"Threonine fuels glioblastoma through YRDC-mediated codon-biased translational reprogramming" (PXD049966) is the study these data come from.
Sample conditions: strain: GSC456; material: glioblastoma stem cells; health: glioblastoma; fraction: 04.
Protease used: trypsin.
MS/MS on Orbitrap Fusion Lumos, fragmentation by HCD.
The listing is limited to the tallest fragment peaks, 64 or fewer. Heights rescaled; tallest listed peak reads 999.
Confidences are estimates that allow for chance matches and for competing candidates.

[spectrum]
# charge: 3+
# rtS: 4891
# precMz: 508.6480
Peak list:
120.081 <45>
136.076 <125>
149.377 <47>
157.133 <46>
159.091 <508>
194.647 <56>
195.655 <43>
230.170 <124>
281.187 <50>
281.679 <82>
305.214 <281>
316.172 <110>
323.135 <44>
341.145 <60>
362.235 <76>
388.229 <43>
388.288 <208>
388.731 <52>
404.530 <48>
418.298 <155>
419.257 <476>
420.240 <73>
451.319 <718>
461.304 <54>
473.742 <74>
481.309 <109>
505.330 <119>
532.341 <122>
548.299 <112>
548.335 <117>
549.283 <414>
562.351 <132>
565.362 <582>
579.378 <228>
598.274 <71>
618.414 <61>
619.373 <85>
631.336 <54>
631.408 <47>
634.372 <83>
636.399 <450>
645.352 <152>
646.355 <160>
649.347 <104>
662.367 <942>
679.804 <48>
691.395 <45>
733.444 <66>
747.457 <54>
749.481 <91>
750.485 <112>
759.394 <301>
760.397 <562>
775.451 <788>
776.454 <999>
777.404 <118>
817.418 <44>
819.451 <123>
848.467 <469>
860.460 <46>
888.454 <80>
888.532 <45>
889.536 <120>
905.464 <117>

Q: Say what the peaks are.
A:
ion	m/z
y1	451.319
y2	565.362
y3	636.399
y4	749.481
b1	420.240
b2	549.283
b3	662.367
b4	775.451
b5	888.532
y2-NH3	548.335
y3-NH3	619.373
a3	634.372
a4	747.457
tag ion	305.214

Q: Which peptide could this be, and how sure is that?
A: (+304.21)-DEILLANK(+304.21)
Certainty: high, 99%
Alternative assignments: none

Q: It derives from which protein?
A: Delta-1-pyrroline-5-carboxylate synthase (ALDH18A1, P54886), residues 401 to 408.

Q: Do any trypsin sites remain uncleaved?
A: Count: 0.

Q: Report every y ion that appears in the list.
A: y1, y2, y3 and y4.